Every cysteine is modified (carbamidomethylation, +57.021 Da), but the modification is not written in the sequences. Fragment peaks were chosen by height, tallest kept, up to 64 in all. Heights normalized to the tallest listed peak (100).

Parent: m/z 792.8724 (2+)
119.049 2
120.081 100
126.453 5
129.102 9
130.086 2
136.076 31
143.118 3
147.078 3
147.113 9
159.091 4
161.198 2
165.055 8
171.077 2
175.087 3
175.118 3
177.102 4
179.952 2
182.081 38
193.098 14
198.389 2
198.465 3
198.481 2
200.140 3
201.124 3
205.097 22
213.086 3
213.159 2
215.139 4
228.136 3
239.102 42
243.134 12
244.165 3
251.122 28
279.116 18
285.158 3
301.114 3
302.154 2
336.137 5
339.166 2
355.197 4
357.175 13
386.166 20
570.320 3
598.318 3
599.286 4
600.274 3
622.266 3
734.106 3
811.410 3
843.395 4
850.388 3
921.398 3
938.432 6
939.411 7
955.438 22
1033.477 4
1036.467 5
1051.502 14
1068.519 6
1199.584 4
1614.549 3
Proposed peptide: LENLGAGDQGIMFGY
Certainty: 0.99
Runners-up: none in contention
Modifications: none
Monoisotopic mass: 1583.7290 Da
Intensity explained: 74%
Backbone bonds with an ion: 8 of 14
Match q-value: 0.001
From protein: S-adenosylmethionine synthase (SMACR_04316, A0A8S8ZY57)
Protein positions: 126-140
Measured neutral mass: 1583.730 Da
Peptide ends: one end was not made by the enzyme
Explained peaks: 182.081 y1, 239.102 y2, 386.166 y3, 243.134 b2, 357.175 b3, 598.318 b6, 955.438 b10, 1068.519 b11, 1199.584 b12, 339.166 b3-H2O, 938.432 b10-NH3, 1051.502 b11-NH3, 215.139 a2, 570.320 a6, 177.102 FG-CO internal, 200.140 NL-CO internal, 205.097 FG internal, 228.136 NL internal, 251.122 MF-CO internal, 279.116 MF internal, 301.114 GDQ internal, 302.154 GIM internal, 336.137 MFG internal, 120.081 immonium F, 136.076 immonium Y

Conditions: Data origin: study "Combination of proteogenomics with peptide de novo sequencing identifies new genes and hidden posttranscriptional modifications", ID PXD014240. The biological material was derived from Sordaria macrospora. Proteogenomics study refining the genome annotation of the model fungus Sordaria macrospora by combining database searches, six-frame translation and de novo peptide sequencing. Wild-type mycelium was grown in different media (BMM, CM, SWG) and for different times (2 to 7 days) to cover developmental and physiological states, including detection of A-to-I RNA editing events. Recorded for this sample: strain: R19027 (wild type); genotype: wild type; genome: PRJNA391581; material: mycelium; time: 7 days; medium: BMM liquid medium; method: trypsin digestion, pH 8. Digest: trypsin.